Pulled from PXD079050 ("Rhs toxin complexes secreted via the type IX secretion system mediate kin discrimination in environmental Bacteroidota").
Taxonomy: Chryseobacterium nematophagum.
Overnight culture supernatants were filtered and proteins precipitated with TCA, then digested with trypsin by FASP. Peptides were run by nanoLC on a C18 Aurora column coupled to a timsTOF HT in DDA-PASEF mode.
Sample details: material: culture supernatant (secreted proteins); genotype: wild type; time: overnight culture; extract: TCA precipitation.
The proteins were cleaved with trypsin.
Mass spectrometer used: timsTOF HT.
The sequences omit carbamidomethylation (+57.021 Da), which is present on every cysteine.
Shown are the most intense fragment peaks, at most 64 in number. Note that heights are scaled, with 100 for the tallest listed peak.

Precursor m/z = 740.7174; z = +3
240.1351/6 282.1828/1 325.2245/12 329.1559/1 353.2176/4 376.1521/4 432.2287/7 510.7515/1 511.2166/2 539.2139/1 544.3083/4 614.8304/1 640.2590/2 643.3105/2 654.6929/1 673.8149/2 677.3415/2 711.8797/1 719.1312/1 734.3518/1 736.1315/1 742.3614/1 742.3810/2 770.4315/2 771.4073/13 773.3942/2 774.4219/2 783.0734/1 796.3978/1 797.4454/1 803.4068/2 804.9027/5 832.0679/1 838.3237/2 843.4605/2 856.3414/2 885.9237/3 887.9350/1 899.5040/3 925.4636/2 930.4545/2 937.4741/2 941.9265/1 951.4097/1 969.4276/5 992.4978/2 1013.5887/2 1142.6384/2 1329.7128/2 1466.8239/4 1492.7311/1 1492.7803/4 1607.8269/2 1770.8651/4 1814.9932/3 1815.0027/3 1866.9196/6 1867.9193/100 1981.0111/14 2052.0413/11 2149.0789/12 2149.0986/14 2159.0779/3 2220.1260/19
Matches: {"APAIPYDYTSQ(deam)IKPELPGMK": 0.85, "anything else": 0.15}
Molecular formula: C102H158N22O31S
Species: Chryseobacterium nematophagum
Neutral mass: 2219.130 Da
Order taken from the database: Y6-D7, S10-I12, P14-L16, P17-K20
Peak identities:
240.1351/6[b3] 282.1828/1[int(PAI)] 325.2245/12[a4] 329.1559/1[?] 353.2176/4[b4] 376.1521/4[int(PYD)] 432.2287/7[y4] 510.7515/1[?] 511.2166/2[?] 539.2139/1[int(PYDY)] 544.3083/4[?] 614.8304/1[y11(2+)] 640.2590/2[int(PYDYT)] 643.3105/2[?] 654.6929/1[?] 673.8149/2[?] 677.3415/2[?] 711.8797/1[?] 719.1312/1[?] 734.3518/1[?] 736.1315/1[?] 742.3614/1[?] 742.3810/2[?] 770.4315/2[?] 771.4073/13[y7] 773.3942/2[?] 774.4219/2[?] 783.0734/1[?] 796.3978/1[?] 797.4454/1[?] 803.4068/2[?] 804.9027/5[?] 832.0679/1[?] 838.3237/2[?] 843.4605/2[?] 856.3414/2[?] 885.9237/3[?] 887.9350/1[?] 899.5040/3[y8] 925.4636/2[y16-18(2+)] 930.4545/2[?] 937.4741/2[?] 941.9265/1[?] 951.4097/1[?] 969.4276/5[?] 992.4978/2[?] 1013.5887/2[?] 1142.6384/2[?] 1329.7128/2[y12] 1466.8239/4[?] 1492.7311/1[?] 1492.7803/4[y13] 1607.8269/2[?] 1770.8651/4[y15] 1814.9932/3[?] 1815.0027/3[?] 1866.9196/6[?] 1867.9193/100[y16] 1981.0111/14[y17] 2052.0413/11[y18] 2149.0789/12[y19] 2149.0986/14[?] 2159.0779/3[?] 2220.1260/19[precursor]